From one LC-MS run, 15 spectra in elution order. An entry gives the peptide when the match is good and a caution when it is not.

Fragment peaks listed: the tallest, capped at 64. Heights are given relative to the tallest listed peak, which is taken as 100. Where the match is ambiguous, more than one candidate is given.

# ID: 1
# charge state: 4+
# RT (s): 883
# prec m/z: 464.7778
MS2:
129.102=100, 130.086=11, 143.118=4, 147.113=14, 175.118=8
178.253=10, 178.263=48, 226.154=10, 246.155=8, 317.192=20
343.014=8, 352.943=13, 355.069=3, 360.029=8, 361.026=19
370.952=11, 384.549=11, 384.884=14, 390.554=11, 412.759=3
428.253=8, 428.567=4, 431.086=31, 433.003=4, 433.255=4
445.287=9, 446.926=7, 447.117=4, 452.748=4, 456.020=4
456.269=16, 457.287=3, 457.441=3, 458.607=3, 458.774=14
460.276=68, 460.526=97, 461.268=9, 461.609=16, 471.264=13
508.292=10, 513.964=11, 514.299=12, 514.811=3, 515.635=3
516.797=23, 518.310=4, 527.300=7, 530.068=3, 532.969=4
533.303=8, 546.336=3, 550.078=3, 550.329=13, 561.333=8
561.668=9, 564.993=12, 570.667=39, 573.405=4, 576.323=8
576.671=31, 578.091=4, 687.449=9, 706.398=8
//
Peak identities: 147.113 y1 +K | 573.405 y5 | 687.449 y6 +N | 412.759 y7^2 +H | 452.748 b7^2 | 516.797 b8^2 +K | 390.554 b9^3 +H | 428.567 b10^3 +N | 706.398 b11^2 +K | 471.264 b11^3 | 513.964 b12^3 +K | 532.969 b13^3 +G | 570.667 b14^3 +L | 129.102 y1-H2O | 130.086 y1-NH3 | 508.292 b8-NH3^2 | 576.323 b9-H2O^2 | 460.276 precursor-H2O^4 | 460.526 precursor-NH3^4 | 514.299 b12^3+i | 533.303 b13^3+i
Candidates, best first: {"RNMRFAKKHNKKGLK": "99%"}
Protein match: Large ribosomal subunit protein eL29 (RPL29, P47914)

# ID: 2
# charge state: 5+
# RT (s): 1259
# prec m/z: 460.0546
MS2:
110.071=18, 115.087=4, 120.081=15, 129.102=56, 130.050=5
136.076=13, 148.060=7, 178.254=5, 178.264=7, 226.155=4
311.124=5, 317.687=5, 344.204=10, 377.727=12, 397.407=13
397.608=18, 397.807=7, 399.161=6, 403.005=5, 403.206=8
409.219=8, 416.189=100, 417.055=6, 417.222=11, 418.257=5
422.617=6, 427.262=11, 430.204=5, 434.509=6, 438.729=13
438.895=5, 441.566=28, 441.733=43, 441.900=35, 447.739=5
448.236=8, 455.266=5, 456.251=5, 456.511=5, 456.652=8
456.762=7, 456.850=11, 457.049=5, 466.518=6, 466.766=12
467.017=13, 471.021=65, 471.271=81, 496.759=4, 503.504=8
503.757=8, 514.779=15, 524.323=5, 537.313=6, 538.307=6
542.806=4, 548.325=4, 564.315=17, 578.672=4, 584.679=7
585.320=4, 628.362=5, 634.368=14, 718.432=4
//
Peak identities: 148.060 y1 +E | 311.124 y2 +Y | 514.779 y8^2 | 564.315 y9^2 +V | 628.362 y10^2 +K | 416.189 b4 | 447.739 b8^2 | 585.320 b10^2 +FK | 130.050 y1-H2O | 399.161 b4-NH3 | 438.729 b8-H2O^2 | 456.652 precursor-NH3^5 | 110.071 imm(H) | 120.081 imm(F) | 136.076 imm(Y) | 456.850 precursor-NH3^5+i | 457.049 precursor-NH3^5+2i
Candidates, best first: {"RSGDHRGKFKVASFRKKYE": "90%"}
Protein match: Phosphatidylethanolamine-binding protein 1 (PEBP1, P30086)

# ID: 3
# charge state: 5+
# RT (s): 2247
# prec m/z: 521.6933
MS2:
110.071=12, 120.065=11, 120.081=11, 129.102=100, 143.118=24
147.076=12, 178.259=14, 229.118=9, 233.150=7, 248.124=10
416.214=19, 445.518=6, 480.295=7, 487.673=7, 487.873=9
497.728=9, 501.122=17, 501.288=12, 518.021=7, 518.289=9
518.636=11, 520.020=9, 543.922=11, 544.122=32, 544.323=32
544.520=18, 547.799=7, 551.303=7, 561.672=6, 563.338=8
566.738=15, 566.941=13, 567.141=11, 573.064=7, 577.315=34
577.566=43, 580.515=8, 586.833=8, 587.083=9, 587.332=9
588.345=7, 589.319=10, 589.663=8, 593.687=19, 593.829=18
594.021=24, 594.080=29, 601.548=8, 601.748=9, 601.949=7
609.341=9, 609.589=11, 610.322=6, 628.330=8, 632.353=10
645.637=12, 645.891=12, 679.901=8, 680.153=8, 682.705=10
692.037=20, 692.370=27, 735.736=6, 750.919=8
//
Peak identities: 120.065 y1 +T | 233.150 y2 +I | 750.919 y14^2 | 487.673 y22^5 | 143.118 a2 | 518.289 precursor-NH3^5 | 110.071 imm(H) | 120.081 imm(F) | 487.873 y22^5+i
Candidates, best first: {"GIKPEDKAHKAATKIQASFRGHIT": "60%", "none of these": "40%"}

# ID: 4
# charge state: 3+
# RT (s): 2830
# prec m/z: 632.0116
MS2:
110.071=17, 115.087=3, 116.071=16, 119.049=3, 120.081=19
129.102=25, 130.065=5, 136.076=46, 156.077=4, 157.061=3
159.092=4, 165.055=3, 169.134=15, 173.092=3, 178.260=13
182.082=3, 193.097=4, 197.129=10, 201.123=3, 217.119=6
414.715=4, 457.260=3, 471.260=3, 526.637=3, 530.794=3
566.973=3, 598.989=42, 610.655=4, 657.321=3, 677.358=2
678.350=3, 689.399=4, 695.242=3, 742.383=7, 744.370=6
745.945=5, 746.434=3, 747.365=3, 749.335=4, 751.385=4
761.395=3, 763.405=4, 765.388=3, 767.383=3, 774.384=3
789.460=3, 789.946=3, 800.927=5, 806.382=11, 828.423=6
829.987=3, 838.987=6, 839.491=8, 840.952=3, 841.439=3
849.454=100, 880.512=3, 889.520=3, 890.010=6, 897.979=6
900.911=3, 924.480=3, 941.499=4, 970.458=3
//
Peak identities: 173.092 y2 +PG | 744.370 y7 | 970.458 y9 +PE | 751.385 y13^2 | 800.927 y14^2 +V | 849.454 y15^2 +P | 897.979 y16^2 +P | 598.989 y16^3 | 197.129 b2 +VP | 742.383 y13-H2O^2 | 169.134 a2 | 136.076 imm(Y)
Candidates, best first: {"VPPVIRVYPESQAREPG": "99%"}
Protein match: Follistatin-related protein 5 (FSTL5, Q8N475)

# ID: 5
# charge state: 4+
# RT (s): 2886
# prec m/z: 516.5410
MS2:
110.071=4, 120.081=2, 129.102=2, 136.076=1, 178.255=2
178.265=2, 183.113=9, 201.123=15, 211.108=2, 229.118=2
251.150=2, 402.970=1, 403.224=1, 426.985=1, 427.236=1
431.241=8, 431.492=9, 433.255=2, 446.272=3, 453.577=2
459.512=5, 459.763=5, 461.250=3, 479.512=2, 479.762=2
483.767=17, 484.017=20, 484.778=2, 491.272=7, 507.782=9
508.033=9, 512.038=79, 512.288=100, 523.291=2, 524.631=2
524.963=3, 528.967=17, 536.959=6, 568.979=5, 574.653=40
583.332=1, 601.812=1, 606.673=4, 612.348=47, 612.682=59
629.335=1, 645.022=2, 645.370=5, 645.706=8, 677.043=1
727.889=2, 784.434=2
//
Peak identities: 446.272 y4 | 583.332 y5 +H | 601.812 y9^2 | 453.577 y10^3 +R | 491.272 y11^3 +L | 528.967 y12^3 +L | 574.653 y13^3 +H | 431.241 y13^4 | 612.348 y14^3 +L | 459.512 y14^4 | 645.370 y15^3 +V | 229.118 b2 +EV | 727.889 y11-NH3^2 | 784.434 y12-NH3^2 | 211.108 b2-H2O | 461.250 b4-H2O | 201.123 a2 | 512.038 precursor-H2O^4 | 512.288 precursor-NH3^4 | 251.150 int(LH) | 433.255 int(LRY) | 110.071 imm(H) | 136.076 imm(Y) | 431.492 y13^4+i | 459.763 y14^4+i | 612.682 y14^3+i | 645.706 y15^3+i
Candidates, best first: {"EVLHLLRYRNWHARSL": "99%"}
Protein match: Calsyntenin-1 (CLSTN1, O94985)

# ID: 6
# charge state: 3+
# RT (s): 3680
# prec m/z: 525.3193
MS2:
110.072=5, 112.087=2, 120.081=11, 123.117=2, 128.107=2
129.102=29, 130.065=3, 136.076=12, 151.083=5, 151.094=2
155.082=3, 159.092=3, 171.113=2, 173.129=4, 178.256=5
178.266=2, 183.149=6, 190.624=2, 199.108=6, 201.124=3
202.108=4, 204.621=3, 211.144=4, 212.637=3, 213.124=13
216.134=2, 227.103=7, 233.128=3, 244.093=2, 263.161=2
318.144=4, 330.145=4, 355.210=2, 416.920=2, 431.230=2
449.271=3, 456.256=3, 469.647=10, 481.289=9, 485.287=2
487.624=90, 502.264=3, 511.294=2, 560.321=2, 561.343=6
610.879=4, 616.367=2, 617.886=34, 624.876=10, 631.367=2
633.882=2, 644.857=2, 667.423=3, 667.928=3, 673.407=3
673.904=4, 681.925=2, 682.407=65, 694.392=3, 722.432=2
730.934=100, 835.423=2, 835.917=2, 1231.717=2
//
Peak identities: 213.124 y2 +PP | 561.343 y10^2 | 617.886 y11^2 +I | 682.407 y12^2 +E | 730.934 y13^2 +P | 487.624 y13^3 | 211.144 b2 +LP | 624.876 b11^2 | 673.407 y12-H2O^2 | 1231.717 b11-NH3 | 616.367 b11-NH3^2 | 183.149 a2 | 173.129 int(IS-CO) | 199.108 int(PE-CO) | 201.124 int(IS) | 227.103 int(PE) | 112.087 imm(R-NH3) | 673.904 y12-H2O^2+i
Candidates, best first: {"LPEISSIRRVPLPP": "90%"}
Protein match: Nuclear pore complex protein Nup155 (NUP155, O75694)

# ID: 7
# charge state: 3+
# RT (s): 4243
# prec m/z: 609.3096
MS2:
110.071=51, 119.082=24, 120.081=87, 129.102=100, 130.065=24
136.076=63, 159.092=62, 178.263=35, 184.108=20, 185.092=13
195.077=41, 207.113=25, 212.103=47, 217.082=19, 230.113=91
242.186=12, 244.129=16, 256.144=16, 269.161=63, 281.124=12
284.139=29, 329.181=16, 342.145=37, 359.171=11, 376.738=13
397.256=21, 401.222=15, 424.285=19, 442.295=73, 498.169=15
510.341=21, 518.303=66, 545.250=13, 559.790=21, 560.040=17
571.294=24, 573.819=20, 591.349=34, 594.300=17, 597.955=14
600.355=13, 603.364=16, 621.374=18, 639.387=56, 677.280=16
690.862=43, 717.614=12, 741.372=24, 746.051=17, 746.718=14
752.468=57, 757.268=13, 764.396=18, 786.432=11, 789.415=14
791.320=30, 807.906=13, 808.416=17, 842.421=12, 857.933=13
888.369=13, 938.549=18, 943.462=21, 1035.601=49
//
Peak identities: 269.161 y2 +HL | 397.256 y3 +K | 510.341 y4 +I | 639.387 y5 +E | 752.468 y6 +L | 376.738 y6^2 | 938.549 y7 +W | 1035.601 y8 +P | 518.303 y8^2 | 690.862 y11^2 +SEE | 764.396 y12^2 +F | 807.906 y13^2 +S | 571.294 y14^3 +P | 212.103 b2 +NP | 791.320 b7 | 888.369 b8 +P | 621.374 y5-H2O | 573.819 y9-H2O^2 | 195.077 b2-NH3 | 281.124 b3-H2O | 184.108 a2 | 185.092 int(PS) | 217.082 int(SE) | 256.144 int(PW-CO) | 284.139 int(PW) | 677.280 int(PSFSEE) | 110.071 imm(H) | 120.081 imm(F) | 159.092 imm(W)
Candidates, best first: {"NPSFSEEPWLEIKHL": "99%"}
Protein match: Nesprin-2 (SYNE2, Q8WXH0)
Probable second peptide in the scan: KIPNFWVTTFVNHPQ [z=3] - 242.186 b2 | 244.129 y2 | 594.300 y5 | 741.372 y6 | 786.432 b6 | 842.421 y7 | 943.462 y8

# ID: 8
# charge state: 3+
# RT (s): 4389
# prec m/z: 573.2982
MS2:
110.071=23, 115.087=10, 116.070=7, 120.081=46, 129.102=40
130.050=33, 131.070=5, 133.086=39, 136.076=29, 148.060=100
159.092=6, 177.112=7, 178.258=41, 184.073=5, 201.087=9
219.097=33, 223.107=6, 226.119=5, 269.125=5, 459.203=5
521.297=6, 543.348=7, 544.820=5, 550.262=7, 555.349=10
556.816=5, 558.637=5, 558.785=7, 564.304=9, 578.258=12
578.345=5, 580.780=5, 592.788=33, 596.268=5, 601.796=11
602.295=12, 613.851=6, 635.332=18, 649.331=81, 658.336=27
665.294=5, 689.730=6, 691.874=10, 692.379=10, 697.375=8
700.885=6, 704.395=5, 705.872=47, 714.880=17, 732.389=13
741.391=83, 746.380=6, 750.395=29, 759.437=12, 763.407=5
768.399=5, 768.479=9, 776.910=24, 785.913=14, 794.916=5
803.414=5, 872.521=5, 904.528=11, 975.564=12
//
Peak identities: 148.060 y1 +E | 219.097 y2 +A | 759.437 y7 | 872.521 y8 +L | 794.916 y14^2 | 596.268 b5 | 601.796 b10^2 | 658.336 b11^2 +L | 714.880 b12^2 +I | 750.395 b13^2 +A | 785.913 b14^2 +A | 130.050 y1-H2O | 201.087 y2-H2O | 578.258 b5-H2O | 665.294 b6-H2O | 592.788 b10-H2O^2 | 649.331 b11-H2O^2 | 705.872 b12-H2O^2 | 741.391 b13-H2O^2 | 776.910 b14-H2O^2 | 110.071 imm(H) | 136.076 imm(Y) | 602.295 b10^2+i
Candidates, best first: {"ESELHSYLSRLIAAE": "99%"}
Protein match: E3 ubiquitin-protein ligase CHIP (STUB1, Q9UNE7)

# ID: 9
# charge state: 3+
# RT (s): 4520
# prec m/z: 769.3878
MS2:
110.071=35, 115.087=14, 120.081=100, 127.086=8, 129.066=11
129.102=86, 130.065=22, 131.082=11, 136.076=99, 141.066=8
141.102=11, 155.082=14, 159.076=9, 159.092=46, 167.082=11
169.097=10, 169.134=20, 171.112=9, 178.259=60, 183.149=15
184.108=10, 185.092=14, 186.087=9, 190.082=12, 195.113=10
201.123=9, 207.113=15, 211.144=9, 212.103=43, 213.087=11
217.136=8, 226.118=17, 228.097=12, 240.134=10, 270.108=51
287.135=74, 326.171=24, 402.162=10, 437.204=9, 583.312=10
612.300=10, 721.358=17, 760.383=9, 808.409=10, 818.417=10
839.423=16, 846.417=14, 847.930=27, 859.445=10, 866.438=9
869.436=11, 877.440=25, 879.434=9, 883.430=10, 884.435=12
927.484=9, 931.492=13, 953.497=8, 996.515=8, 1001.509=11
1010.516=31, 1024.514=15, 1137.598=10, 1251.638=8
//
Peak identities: 190.082 y2 +NG | 287.135 y3 +P | 402.162 y4 +D | 612.300 y6 +PL | 869.436 y8 +KE | 159.076 b2 +GT | 877.440 b8 | 1024.514 b9 +F | 1137.598 b10 +L | 1251.638 b11 +N | 847.930 b14^2 +WKE | 1010.516 b17^2 +PLD | 270.108 y3-NH3 | 141.066 b2-H2O | 228.097 b3-H2O | 839.423 b14-NH3^2 | 1001.509 b17-H2O^2 | 131.082 a2 | 996.515 a9 | 326.171 int(PLD) | 120.081 imm(F) | 159.092 imm(W)
Candidates, best first: {"GTSFENKIFLNWKEPLDPNG": "99%"}
Protein match: Receptor-type tyrosine-protein phosphatase kappa (PTPRK, Q15262)

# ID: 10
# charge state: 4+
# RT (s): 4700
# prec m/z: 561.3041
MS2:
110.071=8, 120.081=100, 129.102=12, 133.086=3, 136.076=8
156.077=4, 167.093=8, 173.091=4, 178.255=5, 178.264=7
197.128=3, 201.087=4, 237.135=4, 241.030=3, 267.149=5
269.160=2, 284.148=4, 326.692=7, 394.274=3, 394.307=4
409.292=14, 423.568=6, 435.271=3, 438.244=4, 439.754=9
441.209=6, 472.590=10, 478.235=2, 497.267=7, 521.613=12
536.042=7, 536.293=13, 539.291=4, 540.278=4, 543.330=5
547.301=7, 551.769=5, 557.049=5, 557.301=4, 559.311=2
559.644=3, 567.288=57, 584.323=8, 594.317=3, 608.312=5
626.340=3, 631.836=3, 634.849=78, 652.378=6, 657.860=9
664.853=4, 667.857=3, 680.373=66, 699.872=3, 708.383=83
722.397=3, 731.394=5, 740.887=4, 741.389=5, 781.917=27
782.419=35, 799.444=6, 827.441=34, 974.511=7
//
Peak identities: 722.397 y5 | 439.754 y6^2 +R | 497.267 y7^2 +D | 634.849 y9^2 +FK | 423.568 y9^3 | 708.383 y10^2 +F | 472.590 y10^3 | 781.917 y11^2 +F | 521.613 y11^3 | 559.311 y12^3 +I | 438.244 b4 | 567.288 b5 +E | 284.148 b5^2 | 680.373 b6 +I | 827.441 b7 +F | 974.511 b8 +F | 594.317 b14^3 | 626.340 y9-NH3^2 | 699.872 y10-NH3^2 | 197.128 a2 | 539.291 a5 | 652.378 a6 | 799.444 a7 | 557.049 precursor-NH3^4 | 547.301 int(FKDR) | 120.081 imm(F) | 557.301 precursor-NH3^4+i | 559.644 y12^3+i | 782.419 y11^2+i
Candidates, best first: {"[-17.0265]-QIRGEIFFFKDRFIWRT": "99%"}
Protein match: 72 kDa type IV collagenase (MMP2, P08253)

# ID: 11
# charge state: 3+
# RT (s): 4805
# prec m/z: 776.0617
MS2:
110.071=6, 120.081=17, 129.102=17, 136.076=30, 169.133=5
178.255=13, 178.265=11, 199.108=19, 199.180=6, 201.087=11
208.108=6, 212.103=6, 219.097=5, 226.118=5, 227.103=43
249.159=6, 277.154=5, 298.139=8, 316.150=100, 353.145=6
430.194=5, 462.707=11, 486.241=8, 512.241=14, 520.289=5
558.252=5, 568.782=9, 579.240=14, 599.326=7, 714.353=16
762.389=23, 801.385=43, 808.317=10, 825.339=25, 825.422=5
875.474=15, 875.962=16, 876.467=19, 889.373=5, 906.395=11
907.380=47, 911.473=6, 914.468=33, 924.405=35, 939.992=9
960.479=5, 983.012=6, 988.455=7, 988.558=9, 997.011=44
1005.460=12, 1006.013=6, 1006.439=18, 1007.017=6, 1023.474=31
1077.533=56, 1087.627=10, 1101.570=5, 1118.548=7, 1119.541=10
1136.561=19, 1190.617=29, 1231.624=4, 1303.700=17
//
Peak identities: 219.097 y2 +EA | 316.150 y3 +P | 430.194 y4 +N | 558.252 y6 +AG | 714.353 y7 +R | 801.385 y8 +S | 914.468 y9 +L | 1077.533 y10 +Y | 1190.617 y11 +I | 1303.700 y12 +I | 226.118 b2 +QP | 825.339 b8 | 924.405 b9 +V | 1023.474 b10 +V | 1136.561 b11 +I | 1006.013 b19^2 | 201.087 y2-H2O | 298.139 y3-H2O | 208.108 b2-H2O | 353.145 b4-NH3 | 579.240 b6-NH3 | 808.317 b8-NH3 | 906.395 b9-H2O | 907.380 b9-NH3 | 1005.460 b10-H2O | 1006.439 b10-NH3 | 1118.548 b11-H2O | 1119.541 b11-NH3 | 1231.624 b12-H2O | 875.962 b16-H2O^2 | 911.473 b17-H2O^2 | 939.992 b18-H2O^2 | 997.011 b19-H2O^2 | 199.108 int(PE-CO) | 212.103 int(NP) | 227.103 int(PE) | 249.159 int(IY-CO) | 277.154 int(IY) | 520.289 int(YLSR) | 136.076 imm(Y) | 876.467 b16-H2O^2+i
Candidates, best first: {"QPSGPEDNVVIIYLSRAGNPEA": "99%"}
Protein match: Immunoglobulin superfamily containing leucine-rich repeat protein (ISLR, O14498)

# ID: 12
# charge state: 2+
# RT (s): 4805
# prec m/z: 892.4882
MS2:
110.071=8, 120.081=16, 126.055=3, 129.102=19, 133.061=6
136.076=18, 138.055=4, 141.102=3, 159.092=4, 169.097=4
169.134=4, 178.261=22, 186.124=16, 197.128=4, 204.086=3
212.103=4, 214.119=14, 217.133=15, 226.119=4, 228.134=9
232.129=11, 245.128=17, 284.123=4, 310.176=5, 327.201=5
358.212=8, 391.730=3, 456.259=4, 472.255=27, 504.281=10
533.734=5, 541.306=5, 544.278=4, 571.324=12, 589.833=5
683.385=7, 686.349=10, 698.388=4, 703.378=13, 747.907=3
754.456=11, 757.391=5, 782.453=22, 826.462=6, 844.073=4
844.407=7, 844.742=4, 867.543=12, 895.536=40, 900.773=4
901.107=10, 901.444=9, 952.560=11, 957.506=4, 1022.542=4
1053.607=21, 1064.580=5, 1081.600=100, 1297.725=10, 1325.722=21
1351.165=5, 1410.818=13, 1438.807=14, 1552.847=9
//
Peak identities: 133.061 y1 +N | 232.129 y2 +V | 703.378 y6 | 456.259 b4 | 683.385 b6 +IN | 782.453 b7 +V | 895.536 b8 +I | 952.560 b9 +G | 1081.600 b10 +E | 541.306 b10^2 | 589.833 b11^2 +P | 1325.722 b12 +F | 1438.807 b13 +L | 1552.847 b14 +N | 826.462 b15^2 +V | 214.119 y2-H2O | 686.349 y6-NH3 | 1064.580 b10-NH3 | 754.456 a7 | 867.543 a8 | 1053.607 a10 | 1297.725 a12 | 1410.818 a13 | 217.133 int(PF-CO) | 228.134 int(IN) | 245.128 int(PF) | 284.123 int(GEP) | 327.201 int(INV) | 358.212 int(PFL) | 472.255 int(PFLN) | 571.324 int(PFLNV) | 120.081 imm(F)
Candidates, best first: {"RLGEINVIGEPFLNVN": "99%"}
Protein match: DNA replication licensing factor MCM4 (MCM4, P33991)

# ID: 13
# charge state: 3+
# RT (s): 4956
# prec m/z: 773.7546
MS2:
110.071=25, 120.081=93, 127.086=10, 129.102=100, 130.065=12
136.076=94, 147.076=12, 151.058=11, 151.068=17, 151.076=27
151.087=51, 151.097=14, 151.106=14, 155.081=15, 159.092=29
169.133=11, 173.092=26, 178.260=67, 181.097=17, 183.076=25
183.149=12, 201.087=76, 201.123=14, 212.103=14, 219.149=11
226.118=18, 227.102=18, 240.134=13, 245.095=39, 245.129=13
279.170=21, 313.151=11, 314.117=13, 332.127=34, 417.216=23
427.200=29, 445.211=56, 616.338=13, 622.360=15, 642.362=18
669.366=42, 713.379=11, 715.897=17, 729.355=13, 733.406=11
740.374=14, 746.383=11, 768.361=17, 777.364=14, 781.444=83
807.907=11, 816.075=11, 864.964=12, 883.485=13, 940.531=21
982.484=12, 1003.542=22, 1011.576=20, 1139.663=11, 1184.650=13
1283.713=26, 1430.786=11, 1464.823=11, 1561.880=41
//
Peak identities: 279.170 y2 +FL | 622.360 y5 +PFV | 1011.576 y8 +FNK | 1139.663 y9 +K | 1464.823 y12 +PEV | 1561.880 y13 +P | 781.444 y13^2 | 1003.542 y17^2 | 669.366 y17^3 | 201.087 b2 +EA | 183.076 b2-H2O | 173.092 a2 | 314.117 int(PM[+15.9949]S-H2O) | 332.127 int(PM[+15.9949]S) | 445.211 int(IPM[+15.9949]S) | 120.081 imm(F)
Candidates, best first: {"EAIPM[+15.9949]SIPPEVKFNKPFVFL": "90%"}
Protein match: Alpha-1-antitrypsin (SERPINA1, P01009)

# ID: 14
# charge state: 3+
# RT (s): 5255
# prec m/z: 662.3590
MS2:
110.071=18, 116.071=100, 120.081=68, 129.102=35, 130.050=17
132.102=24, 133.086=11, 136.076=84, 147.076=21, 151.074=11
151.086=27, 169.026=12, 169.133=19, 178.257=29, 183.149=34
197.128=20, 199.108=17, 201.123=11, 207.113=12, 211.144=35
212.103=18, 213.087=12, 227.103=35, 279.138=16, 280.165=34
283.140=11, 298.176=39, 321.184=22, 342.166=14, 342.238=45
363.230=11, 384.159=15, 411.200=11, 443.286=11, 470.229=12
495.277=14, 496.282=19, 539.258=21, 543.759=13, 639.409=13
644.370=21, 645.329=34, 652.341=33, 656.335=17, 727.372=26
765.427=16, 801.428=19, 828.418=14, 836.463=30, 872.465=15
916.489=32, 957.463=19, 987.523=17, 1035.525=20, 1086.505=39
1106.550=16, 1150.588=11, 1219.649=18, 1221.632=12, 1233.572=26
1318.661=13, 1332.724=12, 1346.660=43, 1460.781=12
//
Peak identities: 132.102 y1 +L | 342.238 y3 +PI | 443.286 y4 +T | 639.409 y6 +PV | 656.335 b6 | 727.372 b7 +A | 828.418 b8 +T | 957.463 b9 +E | 1086.505 b10 +E | 543.759 b10^2 | 1233.572 b11 +F | 1346.660 b12 +L | 470.229 b9-H2O^2 | 1318.661 a12 | 280.165 int(PVT-H2O) | 298.176 int(PVT) | 120.081 imm(F)
Candidates, best first: {"GERAELATEEFLPVTPIL": "99%"}
Protein match: 26S proteasome non-ATPase regulatory subunit 2 (PSMD2, Q13200)

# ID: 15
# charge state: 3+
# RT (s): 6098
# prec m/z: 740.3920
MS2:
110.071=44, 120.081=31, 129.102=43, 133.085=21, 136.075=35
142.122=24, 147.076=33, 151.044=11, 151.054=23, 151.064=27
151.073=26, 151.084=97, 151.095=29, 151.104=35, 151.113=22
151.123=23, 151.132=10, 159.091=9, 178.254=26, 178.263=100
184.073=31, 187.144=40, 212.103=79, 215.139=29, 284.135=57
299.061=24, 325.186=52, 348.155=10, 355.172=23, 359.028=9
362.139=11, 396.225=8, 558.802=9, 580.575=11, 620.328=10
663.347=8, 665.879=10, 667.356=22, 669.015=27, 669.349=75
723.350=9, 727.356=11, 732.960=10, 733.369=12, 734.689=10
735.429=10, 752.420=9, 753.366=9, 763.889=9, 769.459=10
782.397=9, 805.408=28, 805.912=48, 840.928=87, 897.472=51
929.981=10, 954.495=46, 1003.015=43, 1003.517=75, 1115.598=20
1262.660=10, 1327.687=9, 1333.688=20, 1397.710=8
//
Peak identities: 147.076 y1 +Q | 284.135 y2 +H | 355.172 y3 +A | 752.420 y6 +RQL | 1115.598 y9 +SLY | 1262.660 y10 +F | 1333.688 y11 +A | 667.356 y11^2 | 805.408 y13^2 +EF | 840.928 y14^2 +A | 897.472 y15^2 +L | 954.495 y16^2 +N | 1003.015 y17^2 +P | 669.015 y17^3 | 215.139 b2 +IT | 187.144 a2 | 325.186 int(PNL) | 348.155 int(AEF) | 396.225 int(PNLA) | 110.071 imm(H) | 120.081 imm(F) | 136.075 imm(Y) | 805.912 y13^2+i | 1003.517 y17^2+i
Candidates, best first: {"ITPNLAEFAFSLYRQLAHQ": "99%"}
Protein match: Alpha-1-antitrypsin (SERPINA1, P01009)

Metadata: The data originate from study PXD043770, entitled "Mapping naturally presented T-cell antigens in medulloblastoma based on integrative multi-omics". Material from Homo sapiens was analysed. No digest: the peptides were measured without adding a protease. Measured on Orbitrap Fusion Lumos (HCD).